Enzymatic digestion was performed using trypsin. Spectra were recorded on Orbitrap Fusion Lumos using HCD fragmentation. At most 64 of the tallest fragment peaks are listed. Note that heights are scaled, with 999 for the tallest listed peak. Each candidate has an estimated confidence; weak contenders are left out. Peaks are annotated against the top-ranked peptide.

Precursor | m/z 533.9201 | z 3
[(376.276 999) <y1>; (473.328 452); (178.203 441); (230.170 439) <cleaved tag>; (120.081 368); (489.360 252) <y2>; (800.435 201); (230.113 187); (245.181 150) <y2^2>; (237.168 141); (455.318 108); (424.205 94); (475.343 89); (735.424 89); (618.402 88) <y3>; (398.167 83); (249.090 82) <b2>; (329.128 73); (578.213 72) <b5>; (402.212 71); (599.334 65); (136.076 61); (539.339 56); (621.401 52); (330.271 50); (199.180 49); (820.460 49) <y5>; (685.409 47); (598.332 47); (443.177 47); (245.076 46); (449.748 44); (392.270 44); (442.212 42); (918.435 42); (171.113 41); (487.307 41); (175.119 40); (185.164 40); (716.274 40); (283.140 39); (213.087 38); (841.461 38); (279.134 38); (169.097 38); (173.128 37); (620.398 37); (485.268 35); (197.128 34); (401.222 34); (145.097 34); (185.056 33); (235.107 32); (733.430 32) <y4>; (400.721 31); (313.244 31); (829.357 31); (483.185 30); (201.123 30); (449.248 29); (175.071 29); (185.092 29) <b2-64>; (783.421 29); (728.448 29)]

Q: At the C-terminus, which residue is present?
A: K, lysine.

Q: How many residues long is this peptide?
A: 12 amino acid residues.

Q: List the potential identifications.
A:
1) M(ox)TAEEMASDELK(tmt), probability 98%